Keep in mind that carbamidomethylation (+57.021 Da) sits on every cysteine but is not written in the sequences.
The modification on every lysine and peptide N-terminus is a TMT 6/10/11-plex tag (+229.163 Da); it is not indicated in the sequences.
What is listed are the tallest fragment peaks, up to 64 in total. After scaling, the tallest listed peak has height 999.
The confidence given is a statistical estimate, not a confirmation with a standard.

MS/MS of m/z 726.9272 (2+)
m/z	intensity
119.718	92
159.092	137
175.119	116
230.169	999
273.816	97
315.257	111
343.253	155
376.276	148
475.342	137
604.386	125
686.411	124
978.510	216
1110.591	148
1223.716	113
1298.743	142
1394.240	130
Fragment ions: 230.169 (cleaved tag), 315.257 (a1+), 343.253 (b1+), 376.276 (y1+), 475.342 (y2+), 604.386 (y3+), 686.411 (b6+), 978.510 (b8+), 1110.591 (y9+)
Leading candidate: LGTGGAYEVK, almost certain, 99%
Formula: C60[13C]8H111N13[15N]2O19
Theoretical neutral mass: 1451.8390 Da
Precursor error: +0.6 ppm
Intensity explained: 72%
Source protein: Microtubule-associated serine/threonine-protein kinase 4 (MAST4, O15021)
Protein positions: 829-838
Species: Homo sapiens
Stretches of unproven order: G2-A6

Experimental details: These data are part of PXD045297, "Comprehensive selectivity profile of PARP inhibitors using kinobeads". The sample was sourced from Homo sapiens. The protease used was trypsin.